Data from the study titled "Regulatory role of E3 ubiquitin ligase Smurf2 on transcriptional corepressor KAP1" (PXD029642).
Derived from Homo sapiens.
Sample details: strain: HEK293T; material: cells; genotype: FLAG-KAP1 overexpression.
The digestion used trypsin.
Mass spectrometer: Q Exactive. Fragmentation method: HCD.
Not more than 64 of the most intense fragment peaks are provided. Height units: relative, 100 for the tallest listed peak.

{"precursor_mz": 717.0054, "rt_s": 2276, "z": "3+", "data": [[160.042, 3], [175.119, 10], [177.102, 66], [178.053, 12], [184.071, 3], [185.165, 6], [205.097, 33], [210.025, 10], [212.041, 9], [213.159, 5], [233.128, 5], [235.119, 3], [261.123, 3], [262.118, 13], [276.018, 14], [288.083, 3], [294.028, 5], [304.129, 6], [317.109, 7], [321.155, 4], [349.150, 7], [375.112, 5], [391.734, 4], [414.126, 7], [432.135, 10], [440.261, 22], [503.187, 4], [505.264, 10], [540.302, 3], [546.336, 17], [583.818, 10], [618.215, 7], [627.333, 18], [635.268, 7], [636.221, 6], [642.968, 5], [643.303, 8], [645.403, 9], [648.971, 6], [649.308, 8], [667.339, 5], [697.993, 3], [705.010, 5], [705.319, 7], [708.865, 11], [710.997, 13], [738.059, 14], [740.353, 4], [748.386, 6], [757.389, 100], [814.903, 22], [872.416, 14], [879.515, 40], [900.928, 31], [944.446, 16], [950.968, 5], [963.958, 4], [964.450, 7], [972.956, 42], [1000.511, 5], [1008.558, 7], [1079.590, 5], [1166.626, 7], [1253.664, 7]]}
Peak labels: 175.119 [y1 +R]; 546.336 [y5]; 645.403 [y6 +V]; 391.734 [y7 2+ +H]; 879.515 [y8 +P]; 440.261 [y8 2+]; 1008.558 [y9 +E]; 1079.590 [y10 +A]; 540.302 [y10 2+]; 1166.626 [y11 +S]; 583.818 [y11 2+]; 1253.664 [y12 +S]; 627.333 [y12 2+]; 708.865 [y13 2+ +Y]; 757.389 [y14 2+ +P]; 814.903 [y15 2+ +D]; 872.416 [y16 2+ +D]; 900.928 [y17 2+ +G]; 944.446 [y18 2+ +S]; 972.956 [y19 2+ +G]; 648.971 [y19 3+]; 697.993 [y20 3+ +F]; 205.097 [b2 +GF]; 262.118 [b3 +G]; 349.150 [b4 +S]; 636.221 [b7 +GDD]; 748.386 [y14-H2O 2+]; 963.958 [y19-H2O 2+]; 964.450 [y19-NH3 2+]; 503.187 [b6-H2O]; 618.215 [b7-H2O]; 177.102 [a2]; 321.155 [a4]; 710.997 [parent-H2O 3+]; 233.128 [int(PY-CO)]; 235.119 [int(PH)]; 261.123 [int(PY)]; 288.083 [int(GDD)]; 317.109 [int(GSGD)]; 375.112 [int(SGDD)]; 635.268 [int(PYSSAE)]; 649.308 [y19 3+ M+1]
Candidate sequences:
1) GFGSGDDPYSSAEPHVSGVKR (confident)
Modified residues: none | Chemical formula: C92H137N27O33 | Theoretical neutral mass: 2147.9872 Da | Share of listed intensity explained: 80% | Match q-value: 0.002 | From protein: Transcription intermediary factor 1-beta (TRIM28, Q13263) | Species: Homo sapiens | Measured neutral mass: 2147.994 Da | Order taken from the database: S17-K20